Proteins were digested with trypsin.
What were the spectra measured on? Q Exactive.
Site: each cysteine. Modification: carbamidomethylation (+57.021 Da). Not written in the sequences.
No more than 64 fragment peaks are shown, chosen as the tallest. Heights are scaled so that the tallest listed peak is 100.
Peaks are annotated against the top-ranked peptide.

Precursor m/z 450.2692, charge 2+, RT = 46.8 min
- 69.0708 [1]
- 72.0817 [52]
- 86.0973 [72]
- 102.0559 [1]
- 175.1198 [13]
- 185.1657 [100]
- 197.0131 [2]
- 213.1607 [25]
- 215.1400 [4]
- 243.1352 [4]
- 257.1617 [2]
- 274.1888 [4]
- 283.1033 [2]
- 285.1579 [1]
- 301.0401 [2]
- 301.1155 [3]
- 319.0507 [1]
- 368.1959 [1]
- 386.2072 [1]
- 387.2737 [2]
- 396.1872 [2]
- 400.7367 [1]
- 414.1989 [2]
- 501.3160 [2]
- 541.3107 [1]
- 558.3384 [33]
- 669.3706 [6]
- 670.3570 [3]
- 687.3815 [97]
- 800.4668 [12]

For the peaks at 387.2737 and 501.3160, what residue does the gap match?
The observed gap, 114.0423, agrees with the residue mass of asparagine (N), 114.0429.

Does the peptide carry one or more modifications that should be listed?
Modifications to report: none.

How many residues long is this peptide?
Number of residues: 8.

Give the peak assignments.
  185.17 a2+
  687.38 y6+
  86.10 imm L/I
  72.08 imm V
  558.34 y5+
  213.16 b2+
  175.12 y1+
  800.47 y7+
  669.37 y6-H2O+
  215.14 IE-CO internal
  243.14 IE internal
  274.19 y2+
  670.36 y6-NH3+
  301.12 EGN internal
  283.10 EGN-H2O internal
  414.20 IEGN internal
  501.32 y4+
  387.27 y3+
  257.16 y2-NH3+
  400.74 y7++
  102.06 imm E
  285.16 GNL internal
  541.31 y5-NH3+

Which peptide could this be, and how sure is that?
VIEGNLVR (confidence 99%)